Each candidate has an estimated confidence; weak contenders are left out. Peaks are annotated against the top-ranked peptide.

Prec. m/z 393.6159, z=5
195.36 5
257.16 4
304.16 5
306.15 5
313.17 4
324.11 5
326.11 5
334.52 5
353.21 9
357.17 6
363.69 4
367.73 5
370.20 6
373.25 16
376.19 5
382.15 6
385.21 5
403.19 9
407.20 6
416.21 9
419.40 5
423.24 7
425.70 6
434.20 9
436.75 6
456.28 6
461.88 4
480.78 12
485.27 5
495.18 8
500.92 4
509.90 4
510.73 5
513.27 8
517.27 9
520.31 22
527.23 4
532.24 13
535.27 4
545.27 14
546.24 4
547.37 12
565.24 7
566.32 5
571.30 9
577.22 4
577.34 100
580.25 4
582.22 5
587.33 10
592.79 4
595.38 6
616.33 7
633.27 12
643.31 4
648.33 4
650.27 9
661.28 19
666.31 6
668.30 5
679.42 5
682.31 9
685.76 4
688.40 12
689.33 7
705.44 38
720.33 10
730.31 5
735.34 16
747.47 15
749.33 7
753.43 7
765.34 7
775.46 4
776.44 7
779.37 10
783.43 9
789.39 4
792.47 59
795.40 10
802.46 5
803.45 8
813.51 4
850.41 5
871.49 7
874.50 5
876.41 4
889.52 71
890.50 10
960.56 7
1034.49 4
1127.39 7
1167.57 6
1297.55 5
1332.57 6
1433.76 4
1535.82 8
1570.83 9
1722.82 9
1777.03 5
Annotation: 373.25 y3 +VVR, 520.31 y4 +F, 577.34 y5 +G, 705.44 y6 +K, 353.21 y6^2, 792.47 y7 +S, 889.52 y8 +P, 960.56 y9 +A, 480.78 y9^2, 1433.76 y13, 1570.83 y14 +H, 789.39 b7, 876.41 b8 +S, 257.16 y2-NH3, 688.40 y6-NH3, 775.46 y7-NH3, 871.49 y8-H2O, 436.75 y8-NH3^2, 643.31 b6-NH3, 304.16 internal GFV, 306.15 internal PAH, 370.20 internal PSKG, 416.21 internal ESKA, 517.27 internal PSKGF, 532.24 internal PPAHE, 616.33 internal PSKGFV, 661.28 internal PPAHEE
Proposed sequence: KPPAHEESKAPSKGFVVR - 99%
Theoretical neutral mass: 1963.0639 Da; Intensity explained: 49%; Bonds covered: 11 of 17; Protein match: Vigilin (Hdlbp, Q9Z1A6); Position in protein: 1212-1229; Species: Rattus norvegicus; Observed mass: 1963.043 Da; Order not fixed by the main ion series: K1-A4, V16-R18

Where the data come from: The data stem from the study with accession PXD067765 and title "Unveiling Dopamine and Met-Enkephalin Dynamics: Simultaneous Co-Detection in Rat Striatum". Sample from Rattus norvegicus. Fast-scan cyclic voltammetry at carbon microelectrodes was used to co-detect dopamine and met-enkephalin release in rat striatal slices under electrical stimulation of varying parameters. Peptides released from slices were captured on C18 microbeads and analysed by mass spectrometry to validate the enkephalin signals. The spectra come from peptides that were not subjected to protease digestion. MS used: timsTOF Pro 2.